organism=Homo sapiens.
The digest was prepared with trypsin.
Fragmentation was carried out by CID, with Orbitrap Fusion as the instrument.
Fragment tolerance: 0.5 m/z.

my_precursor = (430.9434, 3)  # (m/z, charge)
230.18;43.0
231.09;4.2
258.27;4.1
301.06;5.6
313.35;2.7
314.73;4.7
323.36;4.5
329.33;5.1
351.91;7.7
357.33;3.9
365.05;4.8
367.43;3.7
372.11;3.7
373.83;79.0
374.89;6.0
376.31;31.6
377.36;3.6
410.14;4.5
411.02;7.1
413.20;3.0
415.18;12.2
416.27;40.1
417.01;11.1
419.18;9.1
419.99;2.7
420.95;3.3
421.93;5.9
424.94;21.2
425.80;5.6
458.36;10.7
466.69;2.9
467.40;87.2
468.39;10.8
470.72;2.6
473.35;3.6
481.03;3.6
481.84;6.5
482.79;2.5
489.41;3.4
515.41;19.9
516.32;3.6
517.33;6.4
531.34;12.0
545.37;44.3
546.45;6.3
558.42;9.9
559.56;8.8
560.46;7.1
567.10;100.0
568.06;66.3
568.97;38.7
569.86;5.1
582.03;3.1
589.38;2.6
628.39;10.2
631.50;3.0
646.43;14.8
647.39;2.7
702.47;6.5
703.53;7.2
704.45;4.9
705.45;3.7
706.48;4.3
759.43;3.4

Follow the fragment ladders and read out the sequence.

Neutral precursor mass: 1289.808 Da, from m/z 430.9434 at charge 3+.

Reading from the N-terminal end, the b series starts at a proton (1.007):
b1 329.33: +328.32 = V with the terminal +229.16
b2 416.27: +86.94 = S
b3 545.37: +129.10 = E
b4 646.43: +101.06 = T
b5 759.43: +113.00 = L/I
Step from the final b ion to the whole peptide (MH+ - H2O): 513.38 = a gap that may be K(+229.16) + R (this step gives no order)

Sequence with mass gaps: (+229.16)-VSETL{513.38}. Any L could be I.

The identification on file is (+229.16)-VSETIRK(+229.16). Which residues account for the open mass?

Gap 513.38 -> RK(+229.16) (513.359)
Total: 1289.807 Da calculated, 1289.808 Da from the precursor.

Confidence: 99%
Matched peaks: y4^2 (373.83), b3 (545.37), b2 (416.27), y1 (376.31), p-H2O^3 (424.94), y2-NH3 (515.41), b4 (646.43), b6^2 (458.36), b4-H2O or y3-NH3 (628.39), a3 (517.33), b3 M+1 (546.45), b1 (329.33), y1 M+1 (377.36), y2-NH3 M+1 (516.32), b5 (759.43), b4 M+1 (647.39)